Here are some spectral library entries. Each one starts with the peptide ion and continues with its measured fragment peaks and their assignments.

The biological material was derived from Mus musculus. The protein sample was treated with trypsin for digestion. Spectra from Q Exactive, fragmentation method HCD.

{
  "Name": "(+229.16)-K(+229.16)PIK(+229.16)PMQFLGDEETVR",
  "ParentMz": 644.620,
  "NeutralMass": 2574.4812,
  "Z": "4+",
  "mzs": [230.170, 175.119, 120.081, 534.811, 805.367, 1130.720, 200.139, 376.275, 1132.729, 211.107, 1129.719, 568.402, 386.259, 633.318, 248.180, 228.134, 263.681, 110.071, 585.391, 330.270, 577.398, 183.149, 576.896, 539.358, 313.243, 499.343, 595.900, 293.199, 141.102, 357.158, 1422.670, 995.537, 918.451, 284.686, 201.106, 754.425, 229.100, 504.277, 755.473, 375.234, 158.092, 183.113, 489.359, 635.424, 720.450, 912.582, 622.413, 1058.681, 101.071, 471.347, 155.118, 591.411, 540.408, 1065.516, 102.055, 463.332, 159.091, 590.406, 136.075, 748.346, 719.448, 173.149, 153.102, 698.444],
  "intensities": [10000, 2399, 2351, 1798, 1757, 1695, 1668, 1666, 1518, 1478, 1428, 1391, 1134, 1071, 1054, 1024, 960, 939, 920, 902, 887, 841, 838, 820, 818, 814, 807, 659, 653, 604, 571, 552, 532, 503, 468, 462, 459, 450, 444, 438, 437, 427, 415, 413, 413, 394, 380, 373, 360, 358, 356, 354, 347, 341, 340, 335, 326, 314, 307, 302, 299, 289, 288, 281],
  "ion": ["tag ion", "y1+", "imm. F", "", "y7+", "", "", "", "", "", "", "", "", "y5+", "", "", "", "", "", "", "", "", "", "", "", "", "", "", "", "", "", "", "y8+", "", "", "", "", "y4+", "", "y3+", "y1-NH3+", "", "", "", "", "", "", "", "imm. Q", "", "", "", "", "y9+", "imm. E", "", "", "", "", "y6+", "", "", "", ""]
}
Confidence: probable, 90%